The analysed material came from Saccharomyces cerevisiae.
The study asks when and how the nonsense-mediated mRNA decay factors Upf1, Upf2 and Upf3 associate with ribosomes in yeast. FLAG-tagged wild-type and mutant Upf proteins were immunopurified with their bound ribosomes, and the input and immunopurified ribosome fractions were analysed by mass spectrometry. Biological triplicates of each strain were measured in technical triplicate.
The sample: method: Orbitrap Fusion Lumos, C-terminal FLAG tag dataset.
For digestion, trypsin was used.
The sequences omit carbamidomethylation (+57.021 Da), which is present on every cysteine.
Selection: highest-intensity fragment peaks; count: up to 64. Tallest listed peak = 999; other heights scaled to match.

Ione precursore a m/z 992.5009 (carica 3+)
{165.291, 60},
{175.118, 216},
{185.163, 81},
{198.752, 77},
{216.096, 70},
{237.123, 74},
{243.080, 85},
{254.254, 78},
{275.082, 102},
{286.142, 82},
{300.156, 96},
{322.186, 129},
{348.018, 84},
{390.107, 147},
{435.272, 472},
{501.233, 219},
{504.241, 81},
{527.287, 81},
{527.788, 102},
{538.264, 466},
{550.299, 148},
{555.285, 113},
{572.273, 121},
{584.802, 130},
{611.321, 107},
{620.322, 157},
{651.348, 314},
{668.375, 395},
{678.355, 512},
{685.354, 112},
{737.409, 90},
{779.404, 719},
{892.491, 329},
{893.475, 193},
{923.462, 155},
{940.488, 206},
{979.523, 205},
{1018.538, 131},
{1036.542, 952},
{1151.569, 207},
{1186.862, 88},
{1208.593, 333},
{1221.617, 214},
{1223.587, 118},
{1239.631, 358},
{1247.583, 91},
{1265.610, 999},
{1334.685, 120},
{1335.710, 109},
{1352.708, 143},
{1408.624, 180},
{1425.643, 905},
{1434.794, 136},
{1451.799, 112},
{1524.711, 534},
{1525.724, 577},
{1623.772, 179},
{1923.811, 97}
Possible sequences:
* QAAGNLISQGIDALVVCGGDGSLTGADLFR - very high
Modifications: only the fixed ones
Formula: C126H207N37O44S
Monoisotopic mass: 2974.4818 Da
Error: -0.3 ppm
Cleavages seen: 19 of 29
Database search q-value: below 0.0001
Taxon: Saccharomyces cerevisiae
Residues the ladder does not order: Q1-L6, S8-G10, I11-A13, G25-A26
Peak identities:
{165.291, 60} "n/a",
{175.118, 216} "y1+",
{185.163, 81} "n/a",
{198.752, 77} "n/a",
{216.096, 70} "SQ internal",
{237.123, 74} "n/a",
{243.080, 85} "n/a",
{254.254, 78} "n/a",
{275.082, 102} "CGG internal",
{286.142, 82} "GID internal",
{300.156, 96} "IDA internal",
{322.186, 129} "y2+",
{348.018, 84} "n/a",
{390.107, 147} "CGGD internal",
{435.272, 472} "y3+",
{501.233, 219} "n/a",
{504.241, 81} "n/a",
{527.287, 81} "n/a",
{527.788, 102} "n/a",
{538.264, 466} "b6-NH3+",
{550.299, 148} "y4+",
{555.285, 113} "b6+",
{572.273, 121} "n/a",
{584.802, 130} "n/a",
{611.321, 107} "n/a",
{620.322, 157} "n/a",
{651.348, 314} "b7-NH3+",
{668.375, 395} "b7+",
{678.355, 512} "y6+",
{685.354, 112} "n/a",
{737.409, 90} "n/a",
{779.404, 719} "y7+",
{892.491, 329} "y8+",
{893.475, 193} "n/a",
{923.462, 155} "b10-NH3+",
{940.488, 206} "b10+",
{979.523, 205} "y9+",
{1018.538, 131} "y10-H2O+",
{1036.542, 952} "y10+",
{1151.569, 207} "y11+",
{1186.862, 88} "n/a",
{1208.593, 333} "y12+",
{1221.617, 214} "b13-H2O+",
{1223.587, 118} "n/a",
{1239.631, 358} "b13+",
{1247.583, 91} "n/a",
{1265.610, 999} "y13+",
{1334.685, 120} "n/a",
{1335.710, 109} "n/a",
{1352.708, 143} "b14+",
{1408.624, 180} "y14-NH3+",
{1425.643, 905} "y14+",
{1434.794, 136} "n/a",
{1451.799, 112} "b15+",
{1524.711, 534} "y15+",
{1525.724, 577} "y15+ isotope",
{1623.772, 179} "y16+",
{1923.811, 97} "n/a"